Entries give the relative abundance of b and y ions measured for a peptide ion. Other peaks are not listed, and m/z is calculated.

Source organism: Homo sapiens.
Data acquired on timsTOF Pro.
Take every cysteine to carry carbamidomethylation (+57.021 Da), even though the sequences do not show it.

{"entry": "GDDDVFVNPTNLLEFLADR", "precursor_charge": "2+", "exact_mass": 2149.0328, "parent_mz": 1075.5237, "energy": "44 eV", "x": [361.183,502.178,621.336,649.246,748.315,750.378,862.358,863.462,976.546,1090.589,1191.637,1288.690,1402.733], "y": [47,100,87,25,44,44,39,25,23,24,24,51,70], "assignment": ["y3","b5","y5","b6","b7","y6","b8","y7","y8","y9","y10","y11","y12"]}

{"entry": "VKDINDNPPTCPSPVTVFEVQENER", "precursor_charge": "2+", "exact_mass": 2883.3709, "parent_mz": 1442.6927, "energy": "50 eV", "x": [685.352,799.394,896.447,903.417,1050.485,1094.548,1149.553,1438.663,1446.722,1630.807], "y": [69,65,38,100,34,21,62,58,37,19], "assignment": ["b6","b7","b8","y7","y8","b10","y9","b13","y12","y14"]}

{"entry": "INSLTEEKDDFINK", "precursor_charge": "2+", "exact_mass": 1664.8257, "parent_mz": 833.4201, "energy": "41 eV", "x": [261.156,315.166,428.250,521.308,529.298,636.335,751.362,879.457,915.478,1008.500,1137.542,1238.590,1292.600,1519.728], "y": [77,69,41,44,62,25,8,100,45,49,38,50,70,31], "assignment": ["y2","b3","b4","y4","b5","y5","y6","y7","b8","y8","y9","y10","b11","b13"]}

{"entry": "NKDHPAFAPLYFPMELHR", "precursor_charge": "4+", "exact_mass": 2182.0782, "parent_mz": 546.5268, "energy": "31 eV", "x": [312.178,332.164,391.703,405.698,425.262,441.217,465.237,489.743,495.231,546.285,554.305,592.284,627.817,663.321,685.345,687.355,782.398,810.389,881.426,929.466,978.479,1091.563,1092.530,1205.614,1254.627], "y": [19,17,18,29,12,24,25,53,28,3,21,23,18,18,58,33,100,19,27,13,6,14,10,1,13], "assignment": ["y2","b6^2","y6^2","b7^2","y3","b8^2","y7^2","b9^2","b4","b10^2","y4","b5","b11^2","b6","y5","y11^2","y6","b7","b8","y7","b9","b10","y8","y9","b11"]}

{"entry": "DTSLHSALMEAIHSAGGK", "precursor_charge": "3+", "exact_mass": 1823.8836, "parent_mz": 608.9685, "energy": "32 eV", "x": [278.646,304.114,335.188,419.225,554.257,556.284,557.290,592.808,636.324,641.289,669.368,704.854,712.326,740.405,811.386,825.410,839.896,855.436,869.448,956.451,1000.488,1085.493,1113.572,1156.530], "y": [50,57,56,48,57,99,63,68,100,47,63,69,18,15,37,44,59,51,39,62,56,5,47,56], "assignment": ["y6^2","b3","y7^2","y5","b5","y6","y11^2","y12^2","y13^2","b6","y7","y14^2","b7","y8","b16^2","b8","b17^2","y17^2","y9","b9","y10","b10","y11","b11"]}

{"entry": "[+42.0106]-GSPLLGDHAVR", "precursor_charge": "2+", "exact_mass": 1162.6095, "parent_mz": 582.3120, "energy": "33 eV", "x": [284.124,345.224,397.208,482.283,567.314,597.310,654.332,767.416,880.500,890.437], "y": [40,43,60,100,29,23,33,39,41,41], "assignment": ["b3","y3","b4","y4","b6","y5","y6","y7","y8","b9"]}

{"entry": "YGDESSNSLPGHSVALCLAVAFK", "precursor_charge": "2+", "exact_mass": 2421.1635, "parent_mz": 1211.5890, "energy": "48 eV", "x": [648.408,808.439,840.301,953.385,992.560,1244.518], "y": [100,35,68,45,9,70], "assignment": ["y6","y7","b8","b9","y9","b12"]}

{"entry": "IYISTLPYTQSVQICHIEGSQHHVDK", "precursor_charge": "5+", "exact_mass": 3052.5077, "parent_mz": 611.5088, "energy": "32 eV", "x": [262.140,498.267,578.318,635.326,780.373,844.402,850.417,893.936,907.438,1036.481,1052.005,1133.537], "y": [87,75,69,90,89,58,49,83,61,73,100,41], "assignment": ["y2","y4","b5","y5","y13^2","y14^2","y7","y15^2","y8","y9","y18^2","y19^2"]}

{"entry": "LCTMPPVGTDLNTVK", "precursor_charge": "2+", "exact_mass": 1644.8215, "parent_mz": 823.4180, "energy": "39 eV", "x": [375.170,574.356,790.430,847.452,1140.626,1372.714], "y": [100,78,98,60,35,85], "assignment": ["b3","y5","y7","y8","y11","y13"]}

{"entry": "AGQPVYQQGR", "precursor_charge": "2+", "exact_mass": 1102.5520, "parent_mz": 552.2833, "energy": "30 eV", "x": [354.177,360.199,488.258,651.321,750.389,847.442], "y": [65,42,45,100,58,67], "assignment": ["b4","y3","y4","y5","y6","y7"]}

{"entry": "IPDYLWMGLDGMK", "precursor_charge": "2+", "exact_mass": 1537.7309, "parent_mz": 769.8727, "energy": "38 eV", "x": [326.171,335.175,450.202,489.234,563.286,602.318,620.307,751.348,919.438,937.427,976.460,1050.511,1213.574,1328.601,1425.654], "y": [20,36,25,100,32,32,45,41,9,22,12,33,23,33,19], "assignment": ["b3","y3","y4","b4","y5","b5","y6","y7","b7","y8","b8","y9","y10","y11","y12"]}